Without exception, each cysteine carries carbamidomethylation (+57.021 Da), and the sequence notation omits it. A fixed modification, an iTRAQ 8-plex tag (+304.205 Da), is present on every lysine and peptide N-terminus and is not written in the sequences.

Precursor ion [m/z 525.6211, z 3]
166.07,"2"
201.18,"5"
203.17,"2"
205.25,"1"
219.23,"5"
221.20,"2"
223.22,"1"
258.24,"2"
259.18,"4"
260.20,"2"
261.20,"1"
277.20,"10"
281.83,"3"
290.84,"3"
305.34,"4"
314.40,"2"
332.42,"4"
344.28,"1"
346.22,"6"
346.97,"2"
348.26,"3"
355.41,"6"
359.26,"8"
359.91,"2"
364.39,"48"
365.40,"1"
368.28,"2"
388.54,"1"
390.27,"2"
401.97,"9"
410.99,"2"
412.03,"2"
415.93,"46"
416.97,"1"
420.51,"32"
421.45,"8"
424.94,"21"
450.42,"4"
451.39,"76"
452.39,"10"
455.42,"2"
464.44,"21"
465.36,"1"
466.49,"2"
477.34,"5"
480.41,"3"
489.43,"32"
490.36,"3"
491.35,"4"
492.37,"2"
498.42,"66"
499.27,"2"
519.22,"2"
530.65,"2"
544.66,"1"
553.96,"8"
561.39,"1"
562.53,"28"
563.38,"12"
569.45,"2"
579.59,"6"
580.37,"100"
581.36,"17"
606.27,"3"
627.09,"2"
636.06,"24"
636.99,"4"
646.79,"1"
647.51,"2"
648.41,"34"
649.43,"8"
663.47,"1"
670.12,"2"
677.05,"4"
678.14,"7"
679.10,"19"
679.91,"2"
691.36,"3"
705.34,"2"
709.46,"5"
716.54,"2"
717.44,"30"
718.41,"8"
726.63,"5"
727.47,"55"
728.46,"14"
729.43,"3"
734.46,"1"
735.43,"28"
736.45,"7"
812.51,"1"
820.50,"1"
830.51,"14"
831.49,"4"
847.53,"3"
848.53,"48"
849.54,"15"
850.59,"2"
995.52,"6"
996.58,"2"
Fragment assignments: [(359.26, "b4-H2O^2"), (364.39, "y3^2"), (368.28, "b4^2"), (415.93, "b5-H2O^2"), (424.94, "b5^2"), (451.39, "y1"), (452.39, "y1 isotope"), (464.44, "y5^2"), (489.43, "b6-H2O^2"), (491.35, "a2"), (498.42, "b6^2"), (562.53, "b7^2 or y2-H2O"), (580.37, "y2"), (581.36, "y2 isotope"), (648.41, "b3"), (649.43, "b3 isotope"), (709.46, "y3-H2O"), (717.44, "b4-H2O"), (718.41, "b4-H2O isotope"), (727.47, "y3"), (728.46, "y3 isotope"), (735.43, "b4"), (736.45, "b4 isotope"), (830.51, "b5-H2O"), (831.49, "b5-H2O isotope"), (848.53, "b5"), (849.54, "b5 isotope"), (995.52, "b6"), (996.58, "b6 isotope")]
Plausible peptides:
1) DVESLM[Oxidation]EK, 0.99
Formula: C53[13C]14H115N15[15N]2O23S | Calculated mass: 1573.8483 Da | Mass error: -4.3 ppm | Explained intensity: 73% | Backbone bonds with an ion: 5 of 7 | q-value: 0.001 | Order not fixed by the main ion series: D1-E3

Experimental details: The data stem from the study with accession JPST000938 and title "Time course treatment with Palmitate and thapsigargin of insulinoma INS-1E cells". Derived from Rattus rattus. Experimental condition: material: INS-1E insulinoma cells; strain: INS-1E. Cleavage enzyme: trypsin. Fragmentation: CID; instrument: LTQ Orbitrap Velos. MS2 resolution: low (0.5 m/z tolerance).